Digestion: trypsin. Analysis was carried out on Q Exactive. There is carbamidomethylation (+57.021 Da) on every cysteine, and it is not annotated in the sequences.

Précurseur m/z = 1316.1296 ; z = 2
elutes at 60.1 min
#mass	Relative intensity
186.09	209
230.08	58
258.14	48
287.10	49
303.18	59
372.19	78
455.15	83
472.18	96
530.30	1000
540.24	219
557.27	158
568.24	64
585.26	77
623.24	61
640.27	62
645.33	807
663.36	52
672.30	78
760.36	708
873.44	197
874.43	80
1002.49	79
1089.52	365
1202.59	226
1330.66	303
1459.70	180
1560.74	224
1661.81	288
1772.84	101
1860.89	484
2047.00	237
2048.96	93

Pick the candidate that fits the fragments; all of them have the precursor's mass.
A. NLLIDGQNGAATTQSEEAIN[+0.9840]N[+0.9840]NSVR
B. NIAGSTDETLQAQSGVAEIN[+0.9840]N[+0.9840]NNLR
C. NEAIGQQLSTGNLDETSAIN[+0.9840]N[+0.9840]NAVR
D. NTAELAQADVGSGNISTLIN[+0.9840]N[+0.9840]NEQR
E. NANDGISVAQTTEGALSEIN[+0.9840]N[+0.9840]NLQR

Candidate E: NANDGISVAQTTEGALSEIN[+0.9840]N[+0.9840]NLQR.

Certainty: fairly high
Assignments:
186.09: b2+
230.08: int(ND)
258.14: int(GIS)
287.10: int(NDG)
303.18: y2+
455.15: b5-NH3+
472.18: b5+
530.30: y4+
557.27: a6+
568.24: b6-NH3+
585.26: b6+
645.33: y5+
672.30: b7+
760.36: y6+
873.44: y7+
1002.49: y8+
1089.52: y9+
1202.59: y10+
1330.66: y12+
1459.70: y13+
1560.74: y14+
1661.81: y15+
1772.84: y16-NH3+
1860.89: y17+
2047.00: y19+